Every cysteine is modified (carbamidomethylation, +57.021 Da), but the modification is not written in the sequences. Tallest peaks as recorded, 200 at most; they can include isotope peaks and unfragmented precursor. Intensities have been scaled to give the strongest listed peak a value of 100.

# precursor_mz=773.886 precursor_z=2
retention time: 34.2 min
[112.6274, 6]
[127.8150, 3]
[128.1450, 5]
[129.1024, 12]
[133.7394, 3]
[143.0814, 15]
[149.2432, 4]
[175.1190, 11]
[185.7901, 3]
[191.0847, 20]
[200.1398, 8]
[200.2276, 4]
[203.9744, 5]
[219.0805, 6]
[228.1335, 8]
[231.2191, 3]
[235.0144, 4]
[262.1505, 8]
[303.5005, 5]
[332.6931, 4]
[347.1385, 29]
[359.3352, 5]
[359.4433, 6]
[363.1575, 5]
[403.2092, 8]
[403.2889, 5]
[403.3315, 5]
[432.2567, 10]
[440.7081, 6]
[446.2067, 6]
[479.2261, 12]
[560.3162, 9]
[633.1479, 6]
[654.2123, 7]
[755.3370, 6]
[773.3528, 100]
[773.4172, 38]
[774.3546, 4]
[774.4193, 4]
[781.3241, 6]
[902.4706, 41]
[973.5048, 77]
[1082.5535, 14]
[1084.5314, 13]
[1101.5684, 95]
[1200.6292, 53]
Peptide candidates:
* SMQVQAENVQAVSR (confident)
PTMs: none
Calculated monoisotopic mass: 1545.7569 Da
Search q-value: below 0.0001
Order not fixed by the main ion series: S1-M2, E7-V9, A11-V12
Annotated peaks:
1101.5684 y10
973.5048 y9
1200.6292 y11
902.4706 y8
347.1385 b3
191.0847 a2
1084.5314 y10-NH3
175.1190 y1
432.2567 y4
560.3162 y5
200.1398 internal-QV-CO
228.1335 internal-QV
262.1505 y2
446.2067 b4
219.0805 b2

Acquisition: Sample origin: Schistosoma mansoni. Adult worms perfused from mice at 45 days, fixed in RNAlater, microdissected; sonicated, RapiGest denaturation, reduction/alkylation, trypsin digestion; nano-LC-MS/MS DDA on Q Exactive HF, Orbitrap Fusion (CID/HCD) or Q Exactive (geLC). The sample: material: esophageal fragment; time: adult, 45 days after mouse infection. enzyme=trypsin.